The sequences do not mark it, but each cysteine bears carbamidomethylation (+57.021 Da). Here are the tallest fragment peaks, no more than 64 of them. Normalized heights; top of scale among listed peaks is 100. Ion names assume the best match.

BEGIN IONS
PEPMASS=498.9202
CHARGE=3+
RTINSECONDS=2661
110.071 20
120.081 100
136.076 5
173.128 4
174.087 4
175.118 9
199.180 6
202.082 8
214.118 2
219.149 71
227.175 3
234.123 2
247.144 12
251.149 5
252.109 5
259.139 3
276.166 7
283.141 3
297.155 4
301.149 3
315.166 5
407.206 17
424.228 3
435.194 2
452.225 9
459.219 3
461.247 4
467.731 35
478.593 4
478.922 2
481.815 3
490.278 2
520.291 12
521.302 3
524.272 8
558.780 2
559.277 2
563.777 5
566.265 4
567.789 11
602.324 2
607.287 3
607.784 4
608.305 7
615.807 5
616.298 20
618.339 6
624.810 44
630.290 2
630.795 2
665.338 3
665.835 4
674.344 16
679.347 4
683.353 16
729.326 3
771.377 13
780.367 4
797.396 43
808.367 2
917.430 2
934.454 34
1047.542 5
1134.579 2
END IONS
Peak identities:
m/z 175.118: y1 +R
m/z 276.166: y2 +T
m/z 407.206: y3 +M
m/z 520.291: y4 +I
m/z 683.353: y5 +Y
m/z 797.396: y6 +N
m/z 934.454: y7 +H
m/z 467.731: y7++
m/z 1047.542: y8 +L
m/z 524.272: y8++
m/z 1134.579: y9 +S
m/z 567.789: y9++
m/z 624.810: y10++ +N
m/z 674.344: y11++ +V
m/z 247.144: b2 +FV
m/z 259.139: y2-NH3
m/z 665.338: y5-H2O
m/z 780.367: y6-NH3
m/z 917.430: y7-NH3
m/z 459.219: y7-NH3++
m/z 558.780: y9-H2O++
m/z 559.277: y9-NH3++
m/z 615.807: y10-H2O++
m/z 616.298: y10-NH3++
m/z 665.835: y11-NH3++
m/z 219.149: a2
m/z 174.087: internal NS-CO
m/z 202.082: internal NS
m/z 214.118: internal VN
m/z 251.149: internal LH
m/z 252.109: internal HN
m/z 283.141: internal VNS-H2O
m/z 297.155: internal NSL-H2O
m/z 301.149: internal VNS
m/z 315.166: internal NSL
m/z 452.225: internal NSLH
m/z 110.071: imm H
m/z 120.081: imm F
m/z 136.076: imm Y
Interpretation: FVNSLHNYIMTR - 99%
Modified residues: none | Calculated monoisotopic mass: 1493.7449 Da | Precursor error: -4.1 ppm | Backbone bonds with an ion: 11 of 11 | Species: Homo sapiens

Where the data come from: The analysed material came from Homo sapiens. MS/MS fragmentation: HCD.